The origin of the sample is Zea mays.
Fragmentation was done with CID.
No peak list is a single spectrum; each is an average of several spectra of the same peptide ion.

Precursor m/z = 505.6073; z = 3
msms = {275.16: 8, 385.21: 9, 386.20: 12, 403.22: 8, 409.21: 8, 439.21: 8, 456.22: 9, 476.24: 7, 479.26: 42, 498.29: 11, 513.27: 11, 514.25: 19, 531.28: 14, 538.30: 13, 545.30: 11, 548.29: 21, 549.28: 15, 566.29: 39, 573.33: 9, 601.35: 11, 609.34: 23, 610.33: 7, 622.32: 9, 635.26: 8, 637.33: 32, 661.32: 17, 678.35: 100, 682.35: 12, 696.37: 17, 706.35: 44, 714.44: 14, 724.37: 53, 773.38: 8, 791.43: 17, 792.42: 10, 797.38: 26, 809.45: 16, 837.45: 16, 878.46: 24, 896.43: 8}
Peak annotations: y2 275.16; y3 403.22; y4 531.28; y5 678.35; y6 791.43; y7 878.46; b5 479.26; b6 566.29; b7 637.33; b8 724.37; b9 837.45; y3-H2O 385.21; y3-NH3 386.20; y4-H2O 513.27; y4-NH3 514.25; y5-NH3 661.32; b6-H2O 548.29; b8-H2O 706.35; a6 538.30; a7 609.34; a8 696.37; a9 809.45; int. SIFQ 476.24; b6-H2O 13C 549.28; y6 13C 792.42
Ranking:
#1 RAPPGSASIFQQQK (very high, 99%)
PTMs: none
Elemental formula: C66H107N21O20
Monoisotopic mass: 1513.8001 Da
Cleavages seen: 8 of 13